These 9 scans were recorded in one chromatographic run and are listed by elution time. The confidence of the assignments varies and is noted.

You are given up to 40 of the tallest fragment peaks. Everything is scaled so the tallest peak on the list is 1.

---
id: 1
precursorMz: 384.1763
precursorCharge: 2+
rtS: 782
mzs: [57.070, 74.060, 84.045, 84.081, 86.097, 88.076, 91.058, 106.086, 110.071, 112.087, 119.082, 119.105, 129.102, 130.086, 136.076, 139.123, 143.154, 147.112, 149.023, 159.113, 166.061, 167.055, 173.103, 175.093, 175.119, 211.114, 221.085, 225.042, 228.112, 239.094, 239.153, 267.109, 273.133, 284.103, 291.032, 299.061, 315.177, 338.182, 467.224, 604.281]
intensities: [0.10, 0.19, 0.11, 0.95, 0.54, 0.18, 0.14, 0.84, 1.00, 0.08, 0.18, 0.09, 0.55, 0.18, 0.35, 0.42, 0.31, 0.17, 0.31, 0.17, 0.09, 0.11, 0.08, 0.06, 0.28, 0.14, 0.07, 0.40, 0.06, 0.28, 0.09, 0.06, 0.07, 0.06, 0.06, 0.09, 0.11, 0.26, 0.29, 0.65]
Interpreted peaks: none made
Best candidate: no confident match

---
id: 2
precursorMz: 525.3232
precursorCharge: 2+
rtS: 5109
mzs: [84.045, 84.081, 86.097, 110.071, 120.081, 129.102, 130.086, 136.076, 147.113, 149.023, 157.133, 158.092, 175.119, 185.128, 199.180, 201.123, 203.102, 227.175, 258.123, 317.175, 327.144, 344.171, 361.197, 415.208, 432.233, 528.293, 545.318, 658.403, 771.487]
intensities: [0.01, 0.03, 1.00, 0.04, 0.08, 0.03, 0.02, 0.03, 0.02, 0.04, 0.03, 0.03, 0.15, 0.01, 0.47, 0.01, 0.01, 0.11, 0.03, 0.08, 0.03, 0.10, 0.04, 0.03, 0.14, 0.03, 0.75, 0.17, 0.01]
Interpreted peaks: none made
Best candidate: unknown

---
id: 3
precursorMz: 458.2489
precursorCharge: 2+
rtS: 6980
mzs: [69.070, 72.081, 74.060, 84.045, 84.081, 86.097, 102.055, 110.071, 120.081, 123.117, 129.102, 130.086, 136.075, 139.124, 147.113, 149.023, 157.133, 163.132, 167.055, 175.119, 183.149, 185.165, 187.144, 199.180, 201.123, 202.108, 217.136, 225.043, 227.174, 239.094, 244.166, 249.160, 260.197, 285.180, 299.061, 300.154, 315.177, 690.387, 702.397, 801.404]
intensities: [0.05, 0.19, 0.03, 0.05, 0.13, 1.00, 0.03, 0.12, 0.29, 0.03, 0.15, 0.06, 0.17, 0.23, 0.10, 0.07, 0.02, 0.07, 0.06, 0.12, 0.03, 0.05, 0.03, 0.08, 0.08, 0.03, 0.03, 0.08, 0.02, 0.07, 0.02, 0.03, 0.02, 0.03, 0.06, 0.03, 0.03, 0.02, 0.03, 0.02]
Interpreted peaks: none made
Best candidate: unknown

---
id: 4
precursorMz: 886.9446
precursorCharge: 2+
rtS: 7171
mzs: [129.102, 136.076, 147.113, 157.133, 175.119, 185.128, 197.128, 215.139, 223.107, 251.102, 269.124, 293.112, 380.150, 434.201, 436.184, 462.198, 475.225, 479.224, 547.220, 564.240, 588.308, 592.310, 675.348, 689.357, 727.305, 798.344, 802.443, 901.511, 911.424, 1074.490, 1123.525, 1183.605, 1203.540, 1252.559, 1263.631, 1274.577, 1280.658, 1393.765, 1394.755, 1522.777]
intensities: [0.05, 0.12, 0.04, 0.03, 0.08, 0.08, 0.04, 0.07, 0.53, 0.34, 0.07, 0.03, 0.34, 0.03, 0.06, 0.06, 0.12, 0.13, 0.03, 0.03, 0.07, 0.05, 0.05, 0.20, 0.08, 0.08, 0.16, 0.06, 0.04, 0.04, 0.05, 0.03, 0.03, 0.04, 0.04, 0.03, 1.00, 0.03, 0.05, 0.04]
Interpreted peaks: none made
Best candidate: no confident match

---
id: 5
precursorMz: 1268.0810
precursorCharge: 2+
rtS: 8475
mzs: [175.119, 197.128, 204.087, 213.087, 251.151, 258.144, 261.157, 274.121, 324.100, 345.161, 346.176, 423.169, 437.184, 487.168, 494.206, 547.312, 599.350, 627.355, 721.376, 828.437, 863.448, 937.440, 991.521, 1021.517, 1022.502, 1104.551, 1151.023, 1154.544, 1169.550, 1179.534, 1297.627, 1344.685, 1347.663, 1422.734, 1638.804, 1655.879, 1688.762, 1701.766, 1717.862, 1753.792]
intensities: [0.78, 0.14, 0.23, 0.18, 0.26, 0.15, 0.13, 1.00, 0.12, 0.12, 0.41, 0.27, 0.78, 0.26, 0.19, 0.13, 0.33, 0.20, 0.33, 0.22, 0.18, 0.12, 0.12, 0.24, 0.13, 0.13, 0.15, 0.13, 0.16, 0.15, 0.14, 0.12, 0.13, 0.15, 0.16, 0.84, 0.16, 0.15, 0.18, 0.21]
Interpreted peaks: none made
Best candidate: unidentified

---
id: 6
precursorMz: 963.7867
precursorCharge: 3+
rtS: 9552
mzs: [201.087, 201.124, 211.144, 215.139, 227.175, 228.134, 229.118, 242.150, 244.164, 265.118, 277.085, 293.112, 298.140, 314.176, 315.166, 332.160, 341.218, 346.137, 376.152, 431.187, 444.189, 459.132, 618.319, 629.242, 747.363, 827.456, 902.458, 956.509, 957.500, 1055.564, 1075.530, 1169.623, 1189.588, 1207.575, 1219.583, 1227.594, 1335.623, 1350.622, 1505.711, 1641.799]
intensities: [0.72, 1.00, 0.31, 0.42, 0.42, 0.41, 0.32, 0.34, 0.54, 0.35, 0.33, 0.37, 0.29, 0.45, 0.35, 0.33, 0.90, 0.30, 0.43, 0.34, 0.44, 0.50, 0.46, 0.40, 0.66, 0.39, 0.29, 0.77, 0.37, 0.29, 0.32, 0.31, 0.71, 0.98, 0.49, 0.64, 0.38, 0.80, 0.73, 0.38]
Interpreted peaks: none made
Best candidate: unidentified

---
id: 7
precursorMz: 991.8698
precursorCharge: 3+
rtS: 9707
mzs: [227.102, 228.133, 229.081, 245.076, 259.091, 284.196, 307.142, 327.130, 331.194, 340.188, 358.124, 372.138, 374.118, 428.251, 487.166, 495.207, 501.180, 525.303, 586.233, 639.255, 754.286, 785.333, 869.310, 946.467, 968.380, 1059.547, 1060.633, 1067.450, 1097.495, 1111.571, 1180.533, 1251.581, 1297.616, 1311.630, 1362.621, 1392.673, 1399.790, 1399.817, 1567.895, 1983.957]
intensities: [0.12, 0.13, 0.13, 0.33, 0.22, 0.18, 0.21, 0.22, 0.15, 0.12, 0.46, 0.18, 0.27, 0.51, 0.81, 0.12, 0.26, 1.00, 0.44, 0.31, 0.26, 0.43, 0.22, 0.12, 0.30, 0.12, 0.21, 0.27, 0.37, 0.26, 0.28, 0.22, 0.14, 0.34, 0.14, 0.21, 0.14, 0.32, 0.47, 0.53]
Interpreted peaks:
  284.196 b3
  331.194 y3
  428.251 y4
  525.303 y5
Best candidate: IGILEENLTQVQPHSLYSDVVLPPPSK, probability 60%

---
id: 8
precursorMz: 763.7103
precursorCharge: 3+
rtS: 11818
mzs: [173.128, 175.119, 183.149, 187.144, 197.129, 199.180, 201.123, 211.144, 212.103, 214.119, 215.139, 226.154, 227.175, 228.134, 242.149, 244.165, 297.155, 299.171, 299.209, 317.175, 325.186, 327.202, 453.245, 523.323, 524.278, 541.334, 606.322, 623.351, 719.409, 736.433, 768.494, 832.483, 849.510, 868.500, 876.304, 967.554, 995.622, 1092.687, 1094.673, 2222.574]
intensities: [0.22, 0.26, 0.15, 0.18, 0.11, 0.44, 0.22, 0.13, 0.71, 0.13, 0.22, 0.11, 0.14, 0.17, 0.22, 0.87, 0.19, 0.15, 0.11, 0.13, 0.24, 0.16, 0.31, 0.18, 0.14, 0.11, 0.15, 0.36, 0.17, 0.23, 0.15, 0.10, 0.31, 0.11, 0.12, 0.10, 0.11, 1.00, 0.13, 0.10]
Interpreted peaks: none made
Best candidate: unassigned

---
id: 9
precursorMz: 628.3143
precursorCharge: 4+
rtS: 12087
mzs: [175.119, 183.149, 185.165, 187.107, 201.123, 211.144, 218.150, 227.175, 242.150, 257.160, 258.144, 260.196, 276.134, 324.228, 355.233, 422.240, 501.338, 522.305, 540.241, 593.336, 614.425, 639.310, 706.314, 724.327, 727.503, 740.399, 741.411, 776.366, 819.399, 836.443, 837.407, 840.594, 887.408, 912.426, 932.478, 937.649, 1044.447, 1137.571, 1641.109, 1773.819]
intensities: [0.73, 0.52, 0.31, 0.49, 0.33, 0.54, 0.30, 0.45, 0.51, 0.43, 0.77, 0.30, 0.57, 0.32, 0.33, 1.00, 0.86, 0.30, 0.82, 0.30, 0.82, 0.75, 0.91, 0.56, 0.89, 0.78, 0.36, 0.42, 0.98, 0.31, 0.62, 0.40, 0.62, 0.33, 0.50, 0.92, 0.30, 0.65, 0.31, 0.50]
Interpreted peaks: none made
Best candidate: unassigned

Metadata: Sample species: Schistosoma mansoni. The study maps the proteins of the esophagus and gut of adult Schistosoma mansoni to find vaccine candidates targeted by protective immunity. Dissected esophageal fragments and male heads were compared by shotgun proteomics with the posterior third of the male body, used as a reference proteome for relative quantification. Sample conditions: material: male head; time: adult, 45 days after mouse infection; sex: male. The protein sample was treated with trypsin for digestion.